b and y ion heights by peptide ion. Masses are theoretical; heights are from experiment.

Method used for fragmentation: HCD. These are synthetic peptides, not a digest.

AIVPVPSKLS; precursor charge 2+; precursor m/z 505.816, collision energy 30
106.050|0.01 = y1
185.128|1.00 = b2
219.134|0.01 = y2
266.160|0.03 = y5^2
284.197|0.20 = b3
315.695|0.01 = y6^2
347.229|0.04 = y3
364.221|0.39 = y7^2
413.755|0.18 = y8^2
434.261|0.02 = y4
531.314|0.92 = y5
630.382|0.06 = y6
727.435|0.49 = y7
826.503|0.05 = y8

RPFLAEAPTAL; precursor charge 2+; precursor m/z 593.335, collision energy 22
132.102|0.13 = y1
203.139|0.32 = y2
254.161|0.03 = b2
401.239|0.65 = y4
441.745|0.09 = b8^2
472.277|0.14 = y5
492.269|0.40 = b9^2
514.314|0.08 = b4
527.788|0.44 = b10^2
585.351|0.08 = b5
601.319|0.01 = y6
672.356|0.03 = y7
714.393|0.22 = b6
785.440|1.00 = y8
983.531|0.43 = b9
1054.568|0.25 = b10

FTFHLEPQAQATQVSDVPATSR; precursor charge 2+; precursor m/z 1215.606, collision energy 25
175.119|0.04 = y1
531.289|0.47 = y5
533.251|0.15 = b4
630.357|0.38 = y6
646.335|0.31 = b5
745.384|0.06 = y7
775.377|1.00 = b6
832.416|0.15 = y8
931.484|0.07 = y9
1000.489|0.06 = b8
1018.014|0.17 = y19^2
1059.543|0.06 = y10
1071.526|0.05 = b9
1091.548|0.14 = y20^2
1160.591|0.10 = y11
1199.584|0.07 = b10
1231.628|0.09 = y12
1270.621|0.06 = b11
1359.686|0.07 = y13
1430.723|0.05 = y14
1499.728|0.05 = b13
1598.796|0.05 = b14
1655.835|0.65 = y16
1784.877|0.18 = y17
1800.855|0.17 = b16
1897.961|0.07 = y18
1899.924|0.15 = b17